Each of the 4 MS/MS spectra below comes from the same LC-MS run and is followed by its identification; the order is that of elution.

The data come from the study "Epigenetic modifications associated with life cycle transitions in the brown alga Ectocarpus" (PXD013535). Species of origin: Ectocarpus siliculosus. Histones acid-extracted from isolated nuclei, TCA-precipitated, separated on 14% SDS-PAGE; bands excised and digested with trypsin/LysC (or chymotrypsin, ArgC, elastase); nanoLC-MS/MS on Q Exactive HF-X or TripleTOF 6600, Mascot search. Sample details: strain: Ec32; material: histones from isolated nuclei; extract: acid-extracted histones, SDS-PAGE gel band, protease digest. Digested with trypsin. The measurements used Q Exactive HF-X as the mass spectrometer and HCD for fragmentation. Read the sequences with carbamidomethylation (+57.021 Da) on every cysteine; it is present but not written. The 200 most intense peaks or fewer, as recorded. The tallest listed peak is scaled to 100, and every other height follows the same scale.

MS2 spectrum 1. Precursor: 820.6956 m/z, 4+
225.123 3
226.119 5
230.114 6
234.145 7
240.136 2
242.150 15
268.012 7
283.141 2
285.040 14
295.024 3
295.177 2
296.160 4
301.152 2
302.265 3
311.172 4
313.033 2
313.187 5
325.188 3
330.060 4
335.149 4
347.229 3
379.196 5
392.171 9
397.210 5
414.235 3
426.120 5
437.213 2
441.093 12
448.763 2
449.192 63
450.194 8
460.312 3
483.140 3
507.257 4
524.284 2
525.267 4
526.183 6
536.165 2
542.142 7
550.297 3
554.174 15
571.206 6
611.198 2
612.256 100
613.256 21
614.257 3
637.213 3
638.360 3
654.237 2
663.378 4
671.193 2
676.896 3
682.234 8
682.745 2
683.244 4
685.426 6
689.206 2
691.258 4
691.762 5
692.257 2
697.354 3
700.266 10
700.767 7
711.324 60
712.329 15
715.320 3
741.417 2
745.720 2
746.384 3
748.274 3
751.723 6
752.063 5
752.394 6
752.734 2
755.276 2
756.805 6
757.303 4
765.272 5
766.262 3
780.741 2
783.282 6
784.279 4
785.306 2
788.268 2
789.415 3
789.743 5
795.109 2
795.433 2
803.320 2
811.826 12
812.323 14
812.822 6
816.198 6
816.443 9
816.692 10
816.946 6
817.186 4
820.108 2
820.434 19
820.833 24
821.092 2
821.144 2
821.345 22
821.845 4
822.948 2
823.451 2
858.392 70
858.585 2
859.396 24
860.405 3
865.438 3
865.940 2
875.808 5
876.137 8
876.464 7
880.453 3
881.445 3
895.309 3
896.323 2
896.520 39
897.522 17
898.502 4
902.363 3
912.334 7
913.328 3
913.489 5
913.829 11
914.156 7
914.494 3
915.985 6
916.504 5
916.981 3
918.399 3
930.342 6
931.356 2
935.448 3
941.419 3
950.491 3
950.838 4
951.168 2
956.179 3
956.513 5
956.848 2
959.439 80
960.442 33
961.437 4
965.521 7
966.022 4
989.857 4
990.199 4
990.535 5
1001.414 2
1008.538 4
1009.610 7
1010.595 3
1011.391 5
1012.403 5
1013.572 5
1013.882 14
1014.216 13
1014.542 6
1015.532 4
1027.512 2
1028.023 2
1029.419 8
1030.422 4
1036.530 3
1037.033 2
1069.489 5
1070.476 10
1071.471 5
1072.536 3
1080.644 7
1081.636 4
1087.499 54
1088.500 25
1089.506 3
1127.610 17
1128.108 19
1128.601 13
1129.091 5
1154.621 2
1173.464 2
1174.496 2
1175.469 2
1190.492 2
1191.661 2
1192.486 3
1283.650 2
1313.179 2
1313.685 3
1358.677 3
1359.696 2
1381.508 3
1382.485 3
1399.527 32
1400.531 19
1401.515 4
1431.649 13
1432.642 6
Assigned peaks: 234.145 (y(2)); 347.229 (y(3)); 460.312 (y(4)); 685.426 (y(6)); 896.520 (y(8)); 448.763 (y(8)^2); 1009.610 (y(9)); 1080.644 (y(10)); 676.896 (y(13)^2); 741.417 (y(14)^2); 822.948 (y(15)^2); 915.985 (y(17)^2); 965.521 (y(18)^2); 1127.610 (y(21)^2); 1191.661 (y(22)^2); 875.808 (y(24)^3); 913.489 (y(25)^3); 956.179 (y(26)^3); 989.857 (y(27)^3); 242.150 (b(2)); 313.187 (b(3)); 414.235 (b(4)); 225.123 (b(2)-NH3); 295.177 (b(3)-H2O); 296.160 (b(3)-NH3); 397.210 (b(4)-NH3); 524.284 (b(5)-H2O); 525.267 (b(5)-NH3); 880.453 (b(8)-H2O); 881.445 (b(8)-NH3); 1027.512 (b(19)-H2O^2); 816.198 (p-H2O^4); 816.443 (p-NH3^4); 816.692 (p-NH3^4 13C); 816.946 (p-NH3^4 13C2); 823.451 (y(15)^2 13C); 876.137 (y(24)^3 13C); 876.464 (y(24)^3 13C2); 897.522 (y(8) 13C); 913.829 (y(25)^3 13C); 914.156 (y(25)^3 13C2); 914.494 (y(25)^3 13C3); 956.513 (y(26)^3 13C); 956.848 (y(26)^3 13C2); 966.022 (y(18)^2 13C); 990.199 (y(27)^3 13C); 990.535 (y(27)^3 13C2); 1128.108 (y(21)^2 13C); 1128.601 (y(21)^2 13C2)
Best candidate: QLATQINEKPQVVGEYESGKAIPNPQLISK (99%)
From protein: Flagellar associated protein, transcriptional coactivator-like protein (Esi_0061_0121, D8LR14)

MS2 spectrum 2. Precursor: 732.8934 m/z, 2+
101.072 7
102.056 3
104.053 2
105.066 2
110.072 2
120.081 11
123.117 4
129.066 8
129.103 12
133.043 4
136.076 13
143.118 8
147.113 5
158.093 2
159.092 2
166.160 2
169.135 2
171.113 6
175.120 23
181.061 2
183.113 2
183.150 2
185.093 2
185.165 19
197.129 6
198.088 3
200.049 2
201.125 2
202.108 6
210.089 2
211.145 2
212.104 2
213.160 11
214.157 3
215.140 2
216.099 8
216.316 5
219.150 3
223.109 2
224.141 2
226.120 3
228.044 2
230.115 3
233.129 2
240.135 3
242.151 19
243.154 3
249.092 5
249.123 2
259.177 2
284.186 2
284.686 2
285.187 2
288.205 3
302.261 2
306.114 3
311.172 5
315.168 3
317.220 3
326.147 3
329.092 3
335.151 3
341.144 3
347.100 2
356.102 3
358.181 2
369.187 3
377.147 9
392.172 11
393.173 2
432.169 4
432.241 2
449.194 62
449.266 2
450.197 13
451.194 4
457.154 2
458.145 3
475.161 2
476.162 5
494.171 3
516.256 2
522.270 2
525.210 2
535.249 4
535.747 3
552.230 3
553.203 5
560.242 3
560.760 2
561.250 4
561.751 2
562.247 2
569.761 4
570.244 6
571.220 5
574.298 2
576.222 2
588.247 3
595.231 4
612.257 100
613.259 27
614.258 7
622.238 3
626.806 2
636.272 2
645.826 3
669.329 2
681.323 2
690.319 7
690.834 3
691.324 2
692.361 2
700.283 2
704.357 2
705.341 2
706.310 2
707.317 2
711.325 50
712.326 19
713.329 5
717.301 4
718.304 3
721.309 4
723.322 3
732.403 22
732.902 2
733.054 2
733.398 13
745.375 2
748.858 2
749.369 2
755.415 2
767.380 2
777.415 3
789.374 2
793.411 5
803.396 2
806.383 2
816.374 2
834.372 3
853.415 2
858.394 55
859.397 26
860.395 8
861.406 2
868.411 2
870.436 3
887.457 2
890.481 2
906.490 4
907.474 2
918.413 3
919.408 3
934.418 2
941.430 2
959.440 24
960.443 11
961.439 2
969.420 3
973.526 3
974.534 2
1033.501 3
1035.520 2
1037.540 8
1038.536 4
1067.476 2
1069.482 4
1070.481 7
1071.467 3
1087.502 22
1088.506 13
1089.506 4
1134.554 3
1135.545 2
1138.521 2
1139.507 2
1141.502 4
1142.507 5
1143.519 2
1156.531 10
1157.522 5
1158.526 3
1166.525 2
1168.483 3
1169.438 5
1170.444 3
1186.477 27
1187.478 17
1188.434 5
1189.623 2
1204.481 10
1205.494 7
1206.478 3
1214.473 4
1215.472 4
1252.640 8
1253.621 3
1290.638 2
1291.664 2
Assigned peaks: 147.113 (y(1)); 317.220 (y(3)); 692.361 (y(6)); 793.411 (y(7)); 906.490 (y(8)); 1037.540 (y(9)); 1252.640 (y(11)); 213.160 (b(2)); 129.103 (y(1)-H2O); 574.298 (y(10)-H2O^2); 755.415 (b(7)-H2O); 185.165 (a(2)); 101.072 (immonium Q); 104.053 (immonium M); 1038.536 (y(9) 13C)
Best candidate: IVSQMLTLM(ox)DGLK (85%); else IVSQM(ox)LTLMDGLK (5%)
The peaks do not settle the modification site.
From protein: Uncharacterized protein (Esi_0010_0010, D8LBW0)

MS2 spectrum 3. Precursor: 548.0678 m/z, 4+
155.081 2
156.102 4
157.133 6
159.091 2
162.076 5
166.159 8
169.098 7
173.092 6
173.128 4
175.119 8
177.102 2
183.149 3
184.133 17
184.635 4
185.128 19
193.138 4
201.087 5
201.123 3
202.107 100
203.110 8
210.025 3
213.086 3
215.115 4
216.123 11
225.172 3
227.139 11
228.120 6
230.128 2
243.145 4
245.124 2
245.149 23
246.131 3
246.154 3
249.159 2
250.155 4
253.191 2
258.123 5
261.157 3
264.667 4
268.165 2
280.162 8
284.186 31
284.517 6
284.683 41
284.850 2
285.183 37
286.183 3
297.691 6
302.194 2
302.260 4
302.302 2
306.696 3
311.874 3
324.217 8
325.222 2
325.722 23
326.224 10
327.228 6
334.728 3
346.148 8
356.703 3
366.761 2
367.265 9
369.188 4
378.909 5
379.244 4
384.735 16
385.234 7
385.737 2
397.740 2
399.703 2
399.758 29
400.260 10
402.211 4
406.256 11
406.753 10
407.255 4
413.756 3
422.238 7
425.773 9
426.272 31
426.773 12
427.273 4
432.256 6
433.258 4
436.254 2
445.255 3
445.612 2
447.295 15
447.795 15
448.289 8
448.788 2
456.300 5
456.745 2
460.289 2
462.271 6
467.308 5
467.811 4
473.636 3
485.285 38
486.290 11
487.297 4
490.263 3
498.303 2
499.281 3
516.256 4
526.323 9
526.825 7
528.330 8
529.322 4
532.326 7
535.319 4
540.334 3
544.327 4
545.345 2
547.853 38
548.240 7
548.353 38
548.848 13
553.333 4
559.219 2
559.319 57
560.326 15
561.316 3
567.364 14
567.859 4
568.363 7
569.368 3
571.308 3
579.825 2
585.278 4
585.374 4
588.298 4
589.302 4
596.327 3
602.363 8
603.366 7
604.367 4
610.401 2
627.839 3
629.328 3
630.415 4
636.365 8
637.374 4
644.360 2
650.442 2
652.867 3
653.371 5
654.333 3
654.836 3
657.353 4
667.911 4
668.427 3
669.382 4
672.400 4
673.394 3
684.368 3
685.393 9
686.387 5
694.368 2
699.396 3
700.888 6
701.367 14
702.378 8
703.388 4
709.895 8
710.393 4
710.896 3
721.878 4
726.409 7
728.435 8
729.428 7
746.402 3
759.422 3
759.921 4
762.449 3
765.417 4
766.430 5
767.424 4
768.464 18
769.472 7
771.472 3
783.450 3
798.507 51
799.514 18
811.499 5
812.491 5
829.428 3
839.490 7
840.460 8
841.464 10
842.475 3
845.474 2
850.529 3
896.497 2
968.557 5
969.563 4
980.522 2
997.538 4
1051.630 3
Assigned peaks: 175.119 (y(1)); 462.271 (y(4)); 559.319 (y(5)); 280.162 (y(5)^2); 672.400 (y(6)); 771.472 (y(7)); 997.538 (b(8)); 499.281 (b(8)^2); 596.327 (b(10)^2); 652.867 (b(11)^2); 709.895 (b(12)^2); 759.422 (b(13)^2); 245.124 (y(2)-NH3); 980.522 (b(8)-NH3); 490.263 (b(8)-H2O^2); 644.360 (b(11)-NH3^2); 700.888 (b(12)-H2O^2); 701.367 (b(12)-NH3^2); 560.326 (y(5) 13C); 653.371 (b(11)^2 13C); 710.393 (b(12)^2 13C); 710.896 (b(12)^2 13C2); 759.921 (b(13)^2 13C)
Best candidate: QLHTKEIFPPINVLPSLSR (90%)
From protein: Vacuolar proton pump subunit B (Esi_0111_0009, D8LCT6)

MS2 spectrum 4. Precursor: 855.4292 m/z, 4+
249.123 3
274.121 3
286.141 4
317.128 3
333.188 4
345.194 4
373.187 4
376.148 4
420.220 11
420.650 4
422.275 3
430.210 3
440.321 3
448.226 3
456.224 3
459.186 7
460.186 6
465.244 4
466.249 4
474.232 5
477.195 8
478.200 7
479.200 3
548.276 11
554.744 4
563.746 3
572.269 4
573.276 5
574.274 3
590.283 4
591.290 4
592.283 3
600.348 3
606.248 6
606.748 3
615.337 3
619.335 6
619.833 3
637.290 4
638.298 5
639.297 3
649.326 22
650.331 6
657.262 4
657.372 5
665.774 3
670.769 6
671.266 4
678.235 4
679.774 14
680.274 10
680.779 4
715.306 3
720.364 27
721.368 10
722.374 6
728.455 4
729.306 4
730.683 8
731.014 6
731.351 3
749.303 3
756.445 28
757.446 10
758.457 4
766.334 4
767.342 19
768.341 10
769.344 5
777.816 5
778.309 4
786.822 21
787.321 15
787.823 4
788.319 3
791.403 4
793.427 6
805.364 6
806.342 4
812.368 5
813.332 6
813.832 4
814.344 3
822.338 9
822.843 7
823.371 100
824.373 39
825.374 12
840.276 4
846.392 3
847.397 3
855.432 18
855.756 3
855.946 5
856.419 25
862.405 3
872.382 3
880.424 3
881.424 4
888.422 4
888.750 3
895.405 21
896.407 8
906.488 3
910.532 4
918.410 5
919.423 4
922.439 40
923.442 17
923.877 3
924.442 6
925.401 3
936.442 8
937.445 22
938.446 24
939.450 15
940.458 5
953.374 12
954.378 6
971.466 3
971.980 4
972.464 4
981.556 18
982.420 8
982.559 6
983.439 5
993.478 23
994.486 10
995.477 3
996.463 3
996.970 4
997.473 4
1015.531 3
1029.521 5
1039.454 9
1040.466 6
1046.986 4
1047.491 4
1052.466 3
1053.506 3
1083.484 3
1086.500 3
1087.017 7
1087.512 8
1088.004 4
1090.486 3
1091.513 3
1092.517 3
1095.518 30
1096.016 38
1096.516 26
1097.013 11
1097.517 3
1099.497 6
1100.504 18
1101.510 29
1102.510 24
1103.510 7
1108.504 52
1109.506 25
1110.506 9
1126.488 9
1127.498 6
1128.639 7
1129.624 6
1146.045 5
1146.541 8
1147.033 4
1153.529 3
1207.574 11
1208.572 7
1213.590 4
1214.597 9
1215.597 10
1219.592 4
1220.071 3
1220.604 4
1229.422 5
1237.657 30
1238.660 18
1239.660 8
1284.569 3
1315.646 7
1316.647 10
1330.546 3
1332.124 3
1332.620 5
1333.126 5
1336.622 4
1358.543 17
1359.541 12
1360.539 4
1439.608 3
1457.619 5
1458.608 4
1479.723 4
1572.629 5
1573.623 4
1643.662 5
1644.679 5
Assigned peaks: 422.275 (y(3)); 793.427 (y(7)); 906.488 (y(8)); 1237.657 (y(11)); 619.335 (y(11)^2); 996.463 (y(17)^2); 1046.986 (y(18)^2); 1095.518 (y(19)^2); 730.683 (y(19)^3); 1146.045 (y(20)^2); 1219.592 (y(21)^2); 1332.124 (y(24)^2); 888.422 (y(24)^3); 440.321 (b(4)); 600.348 (b(5)); 657.372 (b(6)); 756.445 (b(7)); 910.532 (b(9)); 981.556 (b(10)); 1128.639 (b(11)); 615.337 (b(12)^2); 1091.513 (b(20)^2); 1086.500 (y(19)-H2O^2); 1087.017 (y(19)-NH3^2); 855.432 (p^4); 619.833 (y(11)^2 13C); 731.014 (y(19)^3 13C); 731.351 (y(19)^3 13C2); 757.446 (b(7) 13C); 888.750 (y(24)^3 13C); 982.559 (b(10) 13C); 996.970 (y(17)^2 13C); 997.473 (y(17)^2 13C2); 1047.491 (y(18)^2 13C); 1087.512 (y(19)-NH3^2 13C); 1088.004 (y(19)-NH3^2 13C2); 1096.016 (y(19)^2 13C); 1096.516 (y(19)^2 13C2); 1097.013 (y(19)^2 13C3); 1146.541 (y(20)^2 13C); 1147.033 (y(20)^2 13C2); 1238.660 (y(11) 13C); 1239.660 (y(11) 13C2); 1332.620 (y(24)^2 13C); 1333.126 (y(24)^2 13C2)
Best candidate: KVVICGVPGAFTPTCDDNHLPSFIANADKFK (90%)
From protein: Peroxyredoxin (PRX5, D8LG20)